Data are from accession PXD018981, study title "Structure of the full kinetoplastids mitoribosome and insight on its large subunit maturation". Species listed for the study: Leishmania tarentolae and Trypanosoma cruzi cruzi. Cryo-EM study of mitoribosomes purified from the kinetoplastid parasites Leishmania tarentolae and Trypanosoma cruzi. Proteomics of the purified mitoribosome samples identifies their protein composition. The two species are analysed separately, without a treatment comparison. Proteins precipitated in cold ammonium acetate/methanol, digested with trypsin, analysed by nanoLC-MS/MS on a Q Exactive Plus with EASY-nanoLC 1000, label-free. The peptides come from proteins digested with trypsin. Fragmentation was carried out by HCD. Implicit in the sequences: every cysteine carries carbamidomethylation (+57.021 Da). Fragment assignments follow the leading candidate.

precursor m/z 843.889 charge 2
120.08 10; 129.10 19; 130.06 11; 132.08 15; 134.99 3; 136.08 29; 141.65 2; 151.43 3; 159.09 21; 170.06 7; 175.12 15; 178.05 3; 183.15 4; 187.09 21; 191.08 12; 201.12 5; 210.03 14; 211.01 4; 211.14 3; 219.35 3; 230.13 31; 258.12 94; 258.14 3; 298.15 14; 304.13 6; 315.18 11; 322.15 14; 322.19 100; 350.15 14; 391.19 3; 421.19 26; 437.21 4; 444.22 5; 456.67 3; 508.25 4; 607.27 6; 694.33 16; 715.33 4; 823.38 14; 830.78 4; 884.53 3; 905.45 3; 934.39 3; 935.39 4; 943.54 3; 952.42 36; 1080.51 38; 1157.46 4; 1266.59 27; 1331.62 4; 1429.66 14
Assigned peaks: 322.19 y2; 258.12 b2; 1080.51 y8; 952.42 y7; 230.13 a2; 136.08 Y immonium; 1266.59 y9; 421.19 b3; 159.09 W immonium; 694.33 y5; 175.12 y1; 350.15 internal WY; 823.38 y6; 322.15 internal WY-CO; 1429.66 y10; 315.18 internal WK; 120.08 F immonium; 607.27 b4; 444.22 internal WKE; 935.39 y7-NH3; 715.33 y10(2+); 508.25 y4; 437.21 y3; 258.14 internal KE
Leading candidate: AWYWKEEWADFR, probability 99%
Molecular formula: C83H103N19O20
Calculated monoisotopic mass: 1685.7627 Da
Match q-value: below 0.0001
Measured neutral mass: 1685.763 Da
Order not shown by the fragments: A1-W2